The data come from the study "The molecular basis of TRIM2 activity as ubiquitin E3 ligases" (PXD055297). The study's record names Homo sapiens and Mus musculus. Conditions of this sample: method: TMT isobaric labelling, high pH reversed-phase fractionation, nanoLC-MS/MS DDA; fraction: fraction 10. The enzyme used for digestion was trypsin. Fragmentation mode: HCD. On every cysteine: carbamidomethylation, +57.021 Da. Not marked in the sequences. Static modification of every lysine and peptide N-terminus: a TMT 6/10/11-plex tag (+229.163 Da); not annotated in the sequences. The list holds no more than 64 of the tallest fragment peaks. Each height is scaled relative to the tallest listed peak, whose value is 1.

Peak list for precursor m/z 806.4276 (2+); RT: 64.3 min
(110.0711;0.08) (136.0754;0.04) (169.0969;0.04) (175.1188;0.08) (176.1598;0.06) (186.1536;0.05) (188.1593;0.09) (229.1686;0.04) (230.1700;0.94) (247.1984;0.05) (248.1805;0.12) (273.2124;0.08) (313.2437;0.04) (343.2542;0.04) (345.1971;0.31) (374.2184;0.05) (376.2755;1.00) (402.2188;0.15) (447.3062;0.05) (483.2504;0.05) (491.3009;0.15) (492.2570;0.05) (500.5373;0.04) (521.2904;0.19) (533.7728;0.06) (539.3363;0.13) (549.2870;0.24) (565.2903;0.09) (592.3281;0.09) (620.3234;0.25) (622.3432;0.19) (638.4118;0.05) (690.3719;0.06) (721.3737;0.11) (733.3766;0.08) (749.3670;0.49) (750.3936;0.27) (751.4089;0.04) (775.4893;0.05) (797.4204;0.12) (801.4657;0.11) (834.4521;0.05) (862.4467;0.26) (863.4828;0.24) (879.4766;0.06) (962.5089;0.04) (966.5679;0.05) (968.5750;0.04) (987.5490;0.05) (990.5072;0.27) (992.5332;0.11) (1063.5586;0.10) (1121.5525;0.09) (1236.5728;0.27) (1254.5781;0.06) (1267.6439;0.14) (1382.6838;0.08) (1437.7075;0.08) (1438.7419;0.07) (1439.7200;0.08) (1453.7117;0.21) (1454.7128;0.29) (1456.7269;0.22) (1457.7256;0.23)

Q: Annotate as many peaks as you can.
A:
- y1+ +K, 376.2755
- y2+ +D, 491.3009
- y3+ +M, 622.3432
- y4+ +Q, 750.3936
- y5+ +L, 863.4828
- y6+ +E, 992.5332
- y7+ +A, 1063.5586
- y9+ +GF, 1267.6439
- b1+ +D, 345.1971
- b2+ +G, 402.2188
- b3+ +F, 549.2870
- b4+ +A, 620.3234
- b5+ +E, 749.3670
- b6+ +L, 862.4467
- b7+ +Q, 990.5072
- b8+ +M, 1121.5525
- b9+ +D, 1236.5728
- y4-NH3+, 733.3766
- a2+, 374.2184
- a3+, 521.2904
- a4+, 592.3281
- a5+, 721.3737
- a6+, 834.4521
- a7+, 962.5089
- precursor-H2O++, 797.4204
- whole tag, 230.1700

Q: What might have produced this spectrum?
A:
  DGFAELQMDK, probability 99%

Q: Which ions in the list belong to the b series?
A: b1, b2, b3, b4, b5, b6, b7, b8 and b9.

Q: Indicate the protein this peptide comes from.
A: Plexin-C1 (PLXNC1, O60486, Homo sapiens), residues 994 to 1003; number of other genes with the same peptide: 1.

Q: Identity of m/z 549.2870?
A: Identity of m/z 549.2870: b3+ - the first 3 residues (DGF), charge 1+.